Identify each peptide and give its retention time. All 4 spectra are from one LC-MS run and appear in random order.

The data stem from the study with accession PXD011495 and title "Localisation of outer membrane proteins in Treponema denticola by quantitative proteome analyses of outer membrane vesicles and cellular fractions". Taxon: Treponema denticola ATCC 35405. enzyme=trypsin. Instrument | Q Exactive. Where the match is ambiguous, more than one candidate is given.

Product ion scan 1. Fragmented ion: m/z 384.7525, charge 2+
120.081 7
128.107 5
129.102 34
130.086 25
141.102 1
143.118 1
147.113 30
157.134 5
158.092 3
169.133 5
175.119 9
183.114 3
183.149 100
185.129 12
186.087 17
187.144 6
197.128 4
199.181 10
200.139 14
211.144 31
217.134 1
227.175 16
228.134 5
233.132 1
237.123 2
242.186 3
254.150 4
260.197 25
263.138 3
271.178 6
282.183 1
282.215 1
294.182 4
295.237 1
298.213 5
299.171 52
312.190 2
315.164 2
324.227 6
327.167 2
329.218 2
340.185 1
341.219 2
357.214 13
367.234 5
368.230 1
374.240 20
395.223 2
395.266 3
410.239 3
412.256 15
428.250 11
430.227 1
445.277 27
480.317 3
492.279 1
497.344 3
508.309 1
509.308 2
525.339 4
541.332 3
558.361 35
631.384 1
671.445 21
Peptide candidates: {"PLLANLK": "99%"}
Peak labels: a2+ 183.149 | internal LAN 299.171 | y5+ 558.361 | y1-H2O+ 129.102 | b2+ 211.144 | y1+ 147.113 | y4+ 445.277 | y1-NH3+ 130.086 | y2+ 260.197 | y6+ 671.445 | y3+ 374.240 | internal AN 186.087 | internal LL 227.175 | internal LLAN 412.256 | internal NL-CO 200.139 | y3-NH3+ 357.214 | internal LA 185.129 | y4-NH3+ 428.250 | internal LL-CO 199.181 | b3+ 324.227 | internal LA-CO 157.134 | internal NL 228.134 | internal LLA 298.213 | b4+ 395.266 | y2-H2O+ 242.186 | internal AN-CO 158.092 | y5-NH3+ 541.332 | b5+ 509.308 | b5-NH3+ 492.279
Elution time: 50.0 minutes

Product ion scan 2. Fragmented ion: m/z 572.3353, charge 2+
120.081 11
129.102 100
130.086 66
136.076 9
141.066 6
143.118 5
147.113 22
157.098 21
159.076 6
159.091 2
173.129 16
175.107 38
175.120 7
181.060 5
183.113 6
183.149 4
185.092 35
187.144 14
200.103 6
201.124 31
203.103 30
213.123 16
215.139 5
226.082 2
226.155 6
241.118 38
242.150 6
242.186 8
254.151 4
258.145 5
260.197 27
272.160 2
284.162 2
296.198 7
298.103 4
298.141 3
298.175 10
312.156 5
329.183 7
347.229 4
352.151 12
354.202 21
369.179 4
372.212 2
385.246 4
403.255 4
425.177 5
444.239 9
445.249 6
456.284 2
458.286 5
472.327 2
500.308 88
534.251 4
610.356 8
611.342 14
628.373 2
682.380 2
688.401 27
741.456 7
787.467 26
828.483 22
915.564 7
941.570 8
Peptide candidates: {"TTLSLQPE(+14.02)LK": "90%"}
Peak labels: y1-H2O+ 129.102 | y4+ 500.308 | y1-NH3+ 130.086 | a2+ 175.107 | internal PE(+14.02) 241.118 | b2-H2O+ 185.092 | internal LS 201.124 | b2+ 203.103 | y2+ 260.197 | y7+ 828.483 | y1+ 147.113 | internal PE(+14.02)L 354.202 | internal PE(+14.02)-CO 213.123 | internal LS-CO 173.129 | internal TL-CO 187.144 | y5-NH3+ 611.342 | b3-H2O+ 298.175 | y5-H2O+ 610.356 | y8+ 941.570 | y2-H2O+ 242.186 | y6+ 741.456 | internal SLQ 329.183 | internal LS-H2O 183.113 | internal LQ 242.150 | internal TL 215.139 | y3+ 403.255 | y3-H2O+ 385.246 | internal QPE(+14.02) 369.179 | y5+ 628.373
Elution time: 60.6 minutes

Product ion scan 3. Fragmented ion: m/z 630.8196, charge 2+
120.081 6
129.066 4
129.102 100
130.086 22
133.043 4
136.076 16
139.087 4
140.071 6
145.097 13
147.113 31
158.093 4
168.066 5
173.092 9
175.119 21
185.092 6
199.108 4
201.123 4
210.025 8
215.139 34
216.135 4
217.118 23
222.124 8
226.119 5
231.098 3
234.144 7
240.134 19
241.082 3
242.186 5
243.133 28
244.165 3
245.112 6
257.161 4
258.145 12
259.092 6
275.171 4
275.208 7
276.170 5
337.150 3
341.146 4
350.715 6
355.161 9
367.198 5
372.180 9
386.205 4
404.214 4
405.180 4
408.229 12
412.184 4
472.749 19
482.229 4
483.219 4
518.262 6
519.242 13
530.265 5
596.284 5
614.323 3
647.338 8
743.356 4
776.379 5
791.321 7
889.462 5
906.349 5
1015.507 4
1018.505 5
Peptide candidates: {"IEELEKN(+0.98)EQK": "98%"}
Peak labels: y1-H2O+ 129.102 | a2+ 215.139 | y1+ 147.113 | b2+ 243.133 | y1-NH3+ 130.086 | y4+ 519.242 | y2-NH3+ 258.145 | b3+ 372.180 | y5+ 647.338 | y6+ 776.379 | y8+ 1018.505 | y7+ 889.462 | y3-H2O+ 386.205 | y2-H2O+ 257.161 | y3+ 404.214 | y2+ 275.171
Elution time: 24.0 minutes

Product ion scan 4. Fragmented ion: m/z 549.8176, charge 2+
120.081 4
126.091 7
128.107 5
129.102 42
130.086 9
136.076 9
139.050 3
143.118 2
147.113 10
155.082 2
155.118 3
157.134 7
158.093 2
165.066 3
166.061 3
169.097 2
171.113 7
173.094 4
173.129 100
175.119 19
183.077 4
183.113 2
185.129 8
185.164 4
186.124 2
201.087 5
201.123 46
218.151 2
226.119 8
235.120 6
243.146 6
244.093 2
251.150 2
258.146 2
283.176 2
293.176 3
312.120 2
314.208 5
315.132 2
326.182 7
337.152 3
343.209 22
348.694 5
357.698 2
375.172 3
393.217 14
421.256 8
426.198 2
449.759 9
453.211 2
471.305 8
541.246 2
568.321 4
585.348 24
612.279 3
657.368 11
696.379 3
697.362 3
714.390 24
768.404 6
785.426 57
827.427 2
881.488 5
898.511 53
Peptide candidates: {"TVIAENKPAR": "99%"}
Peak labels: a2+ 173.129 | y7+ 785.426 | y8+ 898.511 | b2+ 201.123 | y6+ 714.390 | y5+ 585.348 | y3+ 343.209 | y1+ 175.119 | y7++ 393.217 | y8++ 449.759 | internal IA 185.129 | y4+ 471.305 | y3-NH3+ 326.182 | internal IA-CO 157.134 | internal NK 243.146 | y7-NH3+ 768.404 | y8-NH3+ 881.488 | internal AE 201.087 | y6-H2O++ 348.694 | b3+ 314.208 | internal AE-CO 173.094 | y5-NH3+ 568.321 | internal AE-H2O 183.077 | y5++ 293.176 | y6-H2O+ 696.379 | y6-NH3+ 697.362 | internal AEN 315.132 | y6++ 357.698 | y1-NH3+ 158.093 | internal PA 169.097 | b2-H2O+ 183.113 | internal EN 244.093
Elution time: 23.9 minutes